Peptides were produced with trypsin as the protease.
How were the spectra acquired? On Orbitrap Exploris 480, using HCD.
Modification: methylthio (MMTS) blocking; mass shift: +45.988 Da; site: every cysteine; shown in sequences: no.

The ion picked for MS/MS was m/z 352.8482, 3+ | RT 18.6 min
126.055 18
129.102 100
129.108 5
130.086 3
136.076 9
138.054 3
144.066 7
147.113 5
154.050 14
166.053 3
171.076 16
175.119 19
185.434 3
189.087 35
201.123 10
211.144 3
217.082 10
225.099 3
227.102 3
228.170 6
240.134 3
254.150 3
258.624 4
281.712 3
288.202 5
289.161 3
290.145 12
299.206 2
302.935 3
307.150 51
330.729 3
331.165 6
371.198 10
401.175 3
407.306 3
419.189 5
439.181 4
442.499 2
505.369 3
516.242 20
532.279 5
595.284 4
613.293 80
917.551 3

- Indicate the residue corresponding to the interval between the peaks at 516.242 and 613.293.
  They sit 97.051 apart, and that matches proline (P) (residue mass 97.053).

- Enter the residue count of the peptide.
  It contains 9 residues.

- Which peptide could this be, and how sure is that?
  SEVKPPEDR
ID confidence: near certain, 99%

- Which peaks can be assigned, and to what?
  175.12: y1, 189.09: a2, 217.08: b2, 227.10: int PE, 228.17: int VK, 258.62: y4^2, 290.15: y2, 307.15: y5^2, 371.20: y6^2, 401.18: y3-H2O, 419.19: y3, 439.18: int PPED, 516.24: y4, 595.28: y5-H2O, 613.29: y5

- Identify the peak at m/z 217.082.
  m/z 217.082 represents b2, namely the first 2 residues (SE), charge 1+.

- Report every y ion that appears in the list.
  y1, y2, y3, y4, y5 and y6.